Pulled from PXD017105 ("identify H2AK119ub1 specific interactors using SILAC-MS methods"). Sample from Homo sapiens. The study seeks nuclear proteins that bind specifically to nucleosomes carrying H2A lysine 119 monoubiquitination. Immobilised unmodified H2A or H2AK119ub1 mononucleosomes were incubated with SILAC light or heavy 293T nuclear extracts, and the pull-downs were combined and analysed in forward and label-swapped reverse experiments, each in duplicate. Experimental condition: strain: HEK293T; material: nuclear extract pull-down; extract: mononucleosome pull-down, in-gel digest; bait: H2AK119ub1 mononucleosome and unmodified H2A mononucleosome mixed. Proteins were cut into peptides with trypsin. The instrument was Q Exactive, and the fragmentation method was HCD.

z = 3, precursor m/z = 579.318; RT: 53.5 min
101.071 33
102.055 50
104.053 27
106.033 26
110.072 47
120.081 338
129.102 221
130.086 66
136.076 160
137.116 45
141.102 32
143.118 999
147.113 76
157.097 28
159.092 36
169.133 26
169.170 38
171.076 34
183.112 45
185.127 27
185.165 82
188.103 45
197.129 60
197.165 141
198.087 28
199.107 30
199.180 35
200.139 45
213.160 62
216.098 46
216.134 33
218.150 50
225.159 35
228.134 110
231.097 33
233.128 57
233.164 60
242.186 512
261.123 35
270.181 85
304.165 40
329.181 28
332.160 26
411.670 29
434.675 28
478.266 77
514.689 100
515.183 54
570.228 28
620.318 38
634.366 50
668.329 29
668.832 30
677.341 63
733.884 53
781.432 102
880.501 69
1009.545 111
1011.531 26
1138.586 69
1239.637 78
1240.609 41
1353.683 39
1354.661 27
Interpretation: (cam)-LVINTEEVFRPYAK, more likely than not, 70%
Fragment annotation: 143.118 = a1 | 242.186 = a2 | 120.081 = imm F | 129.102 = y1-H2O | 136.076 = imm Y | 1009.545 = y8 | 228.134 = internal-IN | 781.432 = y6 | 270.181 = b2 | 185.165 = internal-VI-CO | 1239.637 = y10 | 478.266 = y4 | 147.113 = y1 | 880.501 = y7 | 1138.586 = y9 | 130.086 = y1-NH3 | 677.341 = y11²⁺ | 213.160 = internal-VI | 233.128 = internal-PY-CO | 733.884 = y12²⁺ | 634.366 = y5 | 218.150 = y2 | 102.055 = imm E | 216.098 = internal-NT | 188.103 = internal-NT-CO | 200.139 = y2-H2O | 1353.683 = y11 | 620.318 = y10²⁺ | 261.123 = internal-PY | 231.097 = internal-TE | 668.832 = y11-NH3²⁺ | 329.181 = internal-INT | 198.087 = internal-NT-H2O | 332.160 = internal-PYA